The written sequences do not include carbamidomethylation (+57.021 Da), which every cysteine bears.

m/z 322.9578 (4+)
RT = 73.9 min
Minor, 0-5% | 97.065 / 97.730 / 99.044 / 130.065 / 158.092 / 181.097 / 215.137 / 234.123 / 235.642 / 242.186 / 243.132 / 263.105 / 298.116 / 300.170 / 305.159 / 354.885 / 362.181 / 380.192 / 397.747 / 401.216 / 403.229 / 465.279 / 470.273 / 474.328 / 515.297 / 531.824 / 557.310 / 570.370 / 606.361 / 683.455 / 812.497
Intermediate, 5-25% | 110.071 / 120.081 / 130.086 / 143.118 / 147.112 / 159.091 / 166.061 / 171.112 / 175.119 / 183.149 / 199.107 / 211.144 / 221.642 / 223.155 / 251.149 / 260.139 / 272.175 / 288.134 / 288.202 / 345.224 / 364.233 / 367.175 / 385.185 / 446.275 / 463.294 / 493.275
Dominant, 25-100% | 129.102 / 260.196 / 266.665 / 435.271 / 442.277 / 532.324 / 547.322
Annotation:
110.071	immonium H
158.092	y(1)-NH3
175.119	y(1)
221.642	y(4)(2+)
345.224	y(3)
354.885	y(9)(3+)
364.233	b(3)
397.747	y(7)-H2O(2+)
442.277	y(4)
463.294	y(8)(2+)
531.824	y(9)(2+)
570.370	y(5)
606.361	b(5)
683.455	y(6)
812.497	y(7)
Suggested sequence: LIHLEIKPAVR
Probability correct: 0.99
Chemical formula: C60H105N17O14 | Error: -0.5 ppm | Intensity explained: 17% | From protein: Dual specificity mitogen-activated protein kinase kinase 2 (Map2k2, Q63932) | Stretches of unproven order: A9-V10

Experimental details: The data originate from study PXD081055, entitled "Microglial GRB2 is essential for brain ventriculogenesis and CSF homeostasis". The sample comes from Mus musculus. Enzyme: trypsin. Run on Q Exactive Plus, fragmented with HCD.